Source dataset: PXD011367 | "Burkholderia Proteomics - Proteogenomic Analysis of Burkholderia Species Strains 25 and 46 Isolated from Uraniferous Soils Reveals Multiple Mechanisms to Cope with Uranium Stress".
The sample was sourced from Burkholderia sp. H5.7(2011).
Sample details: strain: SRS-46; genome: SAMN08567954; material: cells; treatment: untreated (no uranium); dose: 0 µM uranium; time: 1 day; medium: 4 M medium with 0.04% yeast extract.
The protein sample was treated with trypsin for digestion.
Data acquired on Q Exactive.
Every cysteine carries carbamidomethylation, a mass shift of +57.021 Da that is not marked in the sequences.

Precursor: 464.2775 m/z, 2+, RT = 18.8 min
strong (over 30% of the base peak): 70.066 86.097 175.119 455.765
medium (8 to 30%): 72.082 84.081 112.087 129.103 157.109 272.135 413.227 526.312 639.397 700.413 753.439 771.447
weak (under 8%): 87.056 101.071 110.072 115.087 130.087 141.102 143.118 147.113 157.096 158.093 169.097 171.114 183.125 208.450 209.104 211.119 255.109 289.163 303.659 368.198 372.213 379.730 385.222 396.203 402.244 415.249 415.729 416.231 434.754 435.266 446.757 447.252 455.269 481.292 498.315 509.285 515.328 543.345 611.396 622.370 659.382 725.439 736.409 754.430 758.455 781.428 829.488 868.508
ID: RAGQIINR (almost certain)
Modifications: none
Formula: C38H70N16O11
Cleavages seen: 6 of 7
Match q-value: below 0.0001
Observed mass: 926.540 Da
Residues the ladder does not order: G3-Q4
Fragment assignments:
immonium L/I	86.097
immonium N	87.056
immonium Q	101.071
immonium R-NH3	112.087
y1-H2O	157.109
y1-NH3	158.093
y1	175.119
b2-NH3	211.119
y2-NH3	272.135
y2	289.163
y3-NH3	385.222
b4-NH3	396.203
y3	402.244
b4	413.227
precursor-H2O^2	455.269
precursor-NH3^2	455.765
a5	498.315
b5-NH3	509.285
y4	515.328
b5	526.312
a6	611.396
b6-NH3	622.370
b6	639.397
y6	700.413
a7	725.439
b7-NH3	736.409
b7	753.439
y7-NH3	754.430
y7	771.447